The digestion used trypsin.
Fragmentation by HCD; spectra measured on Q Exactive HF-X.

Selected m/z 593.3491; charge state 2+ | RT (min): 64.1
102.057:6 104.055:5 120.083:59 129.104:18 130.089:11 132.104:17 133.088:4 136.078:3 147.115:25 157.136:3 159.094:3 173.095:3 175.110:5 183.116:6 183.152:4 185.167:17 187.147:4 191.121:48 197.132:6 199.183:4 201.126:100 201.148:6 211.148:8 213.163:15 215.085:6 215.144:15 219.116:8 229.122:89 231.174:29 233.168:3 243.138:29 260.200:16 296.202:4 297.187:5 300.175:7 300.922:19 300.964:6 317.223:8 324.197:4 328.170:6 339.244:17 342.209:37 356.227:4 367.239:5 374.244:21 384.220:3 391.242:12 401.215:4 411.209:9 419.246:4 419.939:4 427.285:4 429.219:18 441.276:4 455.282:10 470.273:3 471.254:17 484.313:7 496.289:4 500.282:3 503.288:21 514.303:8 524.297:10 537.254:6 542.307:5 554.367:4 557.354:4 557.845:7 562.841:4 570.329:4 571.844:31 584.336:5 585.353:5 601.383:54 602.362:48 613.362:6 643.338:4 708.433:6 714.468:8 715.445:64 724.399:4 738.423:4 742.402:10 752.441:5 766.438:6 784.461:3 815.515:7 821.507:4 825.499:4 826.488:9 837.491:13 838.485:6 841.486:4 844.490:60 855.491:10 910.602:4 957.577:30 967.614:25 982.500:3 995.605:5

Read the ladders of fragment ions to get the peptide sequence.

With m/z 593.3491 and charge 2+, the precursor has a neutral mass of 1184.684 Da.

y series, read from the C-terminus, starting from water plus a proton (19.018):
y1 147.115: +128.097 = K
y2 260.200: +113.085 = L/I
y3 317.223: +57.023 = G
y4 374.244: +57.021 = G
y5 503.288: +129.044 = E
y6 602.362: +99.074 = V
y7 715.445: +113.083 = L/I
y8 844.490: +129.045 = E
y9 957.577: +113.087 = L/I
Going from the last y ion to the whole peptide (MH+): 228.11 = a gap, perhaps D + L/I, or E + V

Beginning at a proton (1.007), read the b ions from the N-terminus:
b2 229.122: +228.115 = a gap, perhaps D + L/I, or E + V
b3 342.209: +113.087 = L/I
b4 471.254: +129.045 = E
b5 584.336: +113.082 = L/I

Reading, N- to C-terminus: <228.115>LELVEGGLK (unresolved stretches are given as masses). L stands for leucine or isoleucine, which have the same mass.

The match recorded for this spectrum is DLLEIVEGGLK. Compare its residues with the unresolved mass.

DL accounts for the 228.115 gap (calc. 228.111).
Total: 1184.665 Da calculated, 1184.684 Da from the precursor.

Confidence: confident
Ion assignments: 147.115 [y1 +K], 260.200 [y2 +L], 317.223 [y3 +G], 374.244 [y4 +G], 503.288 [y5 +E], 602.362 [y6 +V], 715.445 [y7 +I], 844.490 [y8 +E], 957.577 [y9 +L], 229.122 [b2 +DL], 342.209 [b3 +L], 471.254 [b4 +E], 584.336 [b5 +I], 129.104 [y1-H2O], 130.089 [y1-NH3], 826.488 [y8-H2O], 324.197 [b3-H2O], 201.126 [a2], 185.167 [internal-IV-CO], 213.163 [internal-IV], 215.144 [internal-LE-CO], 243.138 [internal-LE], 102.057 [immonium E]